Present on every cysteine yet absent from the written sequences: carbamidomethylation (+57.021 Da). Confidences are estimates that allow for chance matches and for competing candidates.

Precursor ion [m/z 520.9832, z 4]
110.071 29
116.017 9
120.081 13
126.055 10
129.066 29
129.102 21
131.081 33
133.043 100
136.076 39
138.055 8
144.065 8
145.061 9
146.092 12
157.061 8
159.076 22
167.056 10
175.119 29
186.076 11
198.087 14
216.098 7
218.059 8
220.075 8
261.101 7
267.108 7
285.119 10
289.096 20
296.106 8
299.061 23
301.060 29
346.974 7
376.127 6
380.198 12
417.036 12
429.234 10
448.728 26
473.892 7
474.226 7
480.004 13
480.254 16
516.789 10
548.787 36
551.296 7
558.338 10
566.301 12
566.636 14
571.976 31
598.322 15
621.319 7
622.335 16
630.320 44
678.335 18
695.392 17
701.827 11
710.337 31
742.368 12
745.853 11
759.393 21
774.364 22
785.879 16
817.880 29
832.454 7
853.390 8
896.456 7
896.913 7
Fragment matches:
mz,ion
175.119,y1 +R
551.296,y4 +TM[Oxidation]K
622.335,y5 +A
759.393,y6 +H
380.198,y6²⁺
896.456,y7 +H
448.728,y7²⁺
548.787,y9²⁺ +SL
630.320,y10²⁺ +Y
710.337,y11²⁺ +C
473.892,y11³⁺
745.853,y12²⁺ +A
774.364,y13²⁺ +G
817.880,y14²⁺ +S
853.390,y15²⁺ +A
896.913,y16²⁺ +S
129.066,b2 +AG
289.096,b3 +C
376.127,b4 +S
558.338,y5-CH4SO
695.392,y6-CH4SO
742.368,y6-NH3
832.454,y7-CH4SO
516.789,y9-CH4SO²⁺
598.322,y10-CH4SO²⁺
621.319,y10-H2O²⁺
678.335,y11-CH4SO²⁺
701.827,y11-NH3²⁺
785.879,y14-CH4SO²⁺
261.101,a3
131.081,int SA-CO
145.061,int SG
159.076,int SA
198.087,int ASG-H2O
216.098,int ASG
218.059,int GC
110.071,imm H
133.043,imm C(cam)
136.076,imm Y
474.226,y11³⁺ 13C
Call: AGCSASGACYSLHHATM[Oxidation]KR
Confidence: very strong
Modified residues: oxidation on M17 | Chemical formula: C83H133N29O28S3 | Calculated mass: 2079.9037 Da | Mass error: -0.0 ppm | Intensity explained: 71% | Protein match: C-type lectin domain family 14 member A (CLEC14A, Q86T13) | Species: Homo sapiens

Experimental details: The biological source of the sample is Homo sapiens. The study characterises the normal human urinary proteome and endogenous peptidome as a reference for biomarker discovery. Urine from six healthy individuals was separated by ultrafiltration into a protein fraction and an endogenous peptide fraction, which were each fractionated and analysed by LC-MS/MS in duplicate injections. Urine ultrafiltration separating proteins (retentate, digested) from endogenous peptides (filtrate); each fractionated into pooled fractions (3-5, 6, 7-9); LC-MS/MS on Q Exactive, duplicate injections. Sample details: material: urine; clinical group: healthy; extract: protein fraction (ultrafiltration retentate, digested); fraction: fraction 7-9; method: LC-MS/MS, Q Exactive. Peptides were fragmented with HCD.